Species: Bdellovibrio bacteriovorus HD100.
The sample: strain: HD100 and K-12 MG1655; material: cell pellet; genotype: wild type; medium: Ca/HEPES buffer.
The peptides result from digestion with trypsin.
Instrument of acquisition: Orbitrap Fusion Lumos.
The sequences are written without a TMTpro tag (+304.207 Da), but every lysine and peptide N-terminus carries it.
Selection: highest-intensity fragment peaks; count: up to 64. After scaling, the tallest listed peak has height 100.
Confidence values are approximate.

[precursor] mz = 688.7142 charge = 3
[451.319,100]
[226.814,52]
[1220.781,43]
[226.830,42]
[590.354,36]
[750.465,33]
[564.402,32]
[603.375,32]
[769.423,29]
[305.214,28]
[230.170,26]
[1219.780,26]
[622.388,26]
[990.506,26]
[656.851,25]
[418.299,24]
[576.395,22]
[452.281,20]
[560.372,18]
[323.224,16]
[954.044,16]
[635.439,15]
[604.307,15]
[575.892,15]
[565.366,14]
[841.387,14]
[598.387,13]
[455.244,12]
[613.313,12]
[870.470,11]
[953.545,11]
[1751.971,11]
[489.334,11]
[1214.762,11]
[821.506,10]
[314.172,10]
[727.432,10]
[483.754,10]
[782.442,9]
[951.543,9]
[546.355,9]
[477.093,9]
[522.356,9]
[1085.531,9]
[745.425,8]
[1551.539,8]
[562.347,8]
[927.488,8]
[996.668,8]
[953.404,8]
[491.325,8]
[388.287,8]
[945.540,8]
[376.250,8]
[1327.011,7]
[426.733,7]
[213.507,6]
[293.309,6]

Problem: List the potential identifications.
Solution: FIGM[Oxidation]TGGGTTADAIK
Posterior probability: 0.99

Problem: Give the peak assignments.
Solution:
305.21  whole tag
451.32  y1
452.28  b1
564.40  y2
565.37  b2
622.39  b3
635.44  y3
750.47  y4
769.42  b4
821.51  y5
870.47  b5
927.49  b6